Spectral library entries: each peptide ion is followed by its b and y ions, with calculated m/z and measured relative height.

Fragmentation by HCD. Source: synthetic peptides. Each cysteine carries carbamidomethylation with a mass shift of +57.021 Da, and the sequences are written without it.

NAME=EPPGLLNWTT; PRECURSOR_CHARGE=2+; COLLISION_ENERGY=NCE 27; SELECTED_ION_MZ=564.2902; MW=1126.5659
m/z intensità assegnazione
120.0655 668 y1
221.1132 659 y2
607.3450 260 b6
721.3879 596 b7
907.4672 999 b8
1008.5149 371 b9

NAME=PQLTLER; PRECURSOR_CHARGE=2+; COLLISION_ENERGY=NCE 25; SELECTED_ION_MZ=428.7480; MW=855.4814
m/z intensità assegnazione
175.1190 81 y1
226.1186 547 b2
259.6503 10 y4++
304.1616 33 y2
316.1923 1 y5++
339.2027 107 b3
380.2216 32 y6++
417.2456 67 y3
440.2504 18 b4
518.2933 328 y4
553.3344 6 b5
631.3774 999 y5
682.3770 12 b6
759.4359 404 y6

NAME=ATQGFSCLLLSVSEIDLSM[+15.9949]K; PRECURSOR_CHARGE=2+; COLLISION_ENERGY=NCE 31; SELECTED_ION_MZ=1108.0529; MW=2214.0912
m/z intensità assegnazione
147.1128 81 y1
173.0921 62 b2
294.1482 240 y2
301.1506 65 b3
358.1721 332 b4
381.1802 651 y3
494.2643 410 y4
505.2405 149 b5
592.2725 118 b6
609.2913 596 y5
722.3753 252 y6
752.3032 101 b7
851.4179 145 y7
865.3873 168 b8
938.4500 704 y8
978.4713 191 b9
1022.0105 25 y18++
1037.5183 336 y9
1091.5554 106 b10
1124.5504 999 y10
1178.5874 27 b11
1237.6344 680 y11
1350.7185 403 y12
1463.8026 145 y13
1623.8333 98 y14
1710.8652 207 y15
1857.9336 28 y16
1914.9551 59 y17

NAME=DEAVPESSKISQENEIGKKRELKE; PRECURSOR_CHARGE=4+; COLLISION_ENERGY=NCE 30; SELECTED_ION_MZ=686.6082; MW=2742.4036
m/z intensità assegnazione
148.0604 69 y1
245.0768 378 b2
276.1554 28 y2
316.1139 510 b3
415.1823 70 b4
550.8430 23 y9++
647.9849 22 b18+++
701.7183 46 y18+++
744.7325 35 y19+++
777.0834 999 y20+++
785.7311 18 b21+++
810.1063 79 y21+++
833.7853 41 y22+++
844.4523 93 y14++
900.9943 73 y15++
965.0418 20 y16++
987.5945 28 y8
1008.5579 31 y17++
1052.0739 75 y18++
1116.5951 34 y19++
1165.1216 23 y20++

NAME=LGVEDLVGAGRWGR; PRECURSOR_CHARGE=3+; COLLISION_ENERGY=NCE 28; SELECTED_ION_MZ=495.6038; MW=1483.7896
m/z intensità assegnazione
171.1128 74 b2
175.1190 5 y1
270.1812 31 b3
316.1748 3 y5++
351.6934 6 y6++
380.2041 53 y7++
399.2238 11 b4
418.2197 6 y3
429.7383 76 y8++
486.2803 143 y9++
514.2507 11 b5
543.7938 313 y10++
608.3151 658 y11++
627.3348 5 b6
627.3355 5 b12++
657.8493 290 y12++
686.3600 999 y13++
702.3794 2 y6
759.4009 8 y7

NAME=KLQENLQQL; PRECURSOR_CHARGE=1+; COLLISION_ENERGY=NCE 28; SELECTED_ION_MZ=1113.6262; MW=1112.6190
m/z intensità assegnazione
499.2875 211 b4
726.4145 710 b6
854.4730 999 b7
982.5316 731 b8

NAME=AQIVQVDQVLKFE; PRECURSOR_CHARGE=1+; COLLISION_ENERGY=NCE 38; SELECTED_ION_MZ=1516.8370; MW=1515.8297
m/z intensità assegnazione
200.1030 999 b2
295.1288 31 y2
313.1870 647 b3
412.2554 219 b4
423.2238 75 y3
540.3140 75 b5
639.3824 64 b6
882.4680 21 b8

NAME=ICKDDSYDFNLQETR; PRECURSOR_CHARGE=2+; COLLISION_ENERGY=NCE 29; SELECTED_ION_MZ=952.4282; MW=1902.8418
m/z intensità assegnazione
175.1190 125 y1
274.1220 480 b2
276.1666 320 y2
402.2169 70 b3
405.2092 176 y3
517.2439 214 b4
533.2678 287 y4
632.2708 189 b5
646.3519 191 y5
719.3029 94 b6
760.3948 300 y6
815.8708 999 y13++
882.3662 58 b7
895.8862 939 y14++
907.4632 631 y7
997.3931 154 b8
1022.4902 537 y8
1144.4615 44 b9
1185.5535 380 y9
1258.5045 57 b10
1272.5854 540 y10
1371.5885 49 b11
1387.6124 485 y11
1499.6471 28 b12
1502.6394 840 y12
1628.6897 40 b13
1630.7344 420 y13
1790.7650 16 y14

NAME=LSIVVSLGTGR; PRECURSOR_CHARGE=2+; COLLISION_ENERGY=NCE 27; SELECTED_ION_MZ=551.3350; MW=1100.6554
m/z intensità assegnazione
175.1190 54 y1
201.1234 346 b2
314.2074 421 b3
333.1881 133 y3
390.2096 123 y4
413.2758 233 b4
451.2769 52 y9++
503.2936 79 y5
512.3442 30 b5
590.3256 412 y6
689.3940 999 y7
788.4625 728 y8
901.5466 188 y9
988.5786 73 y10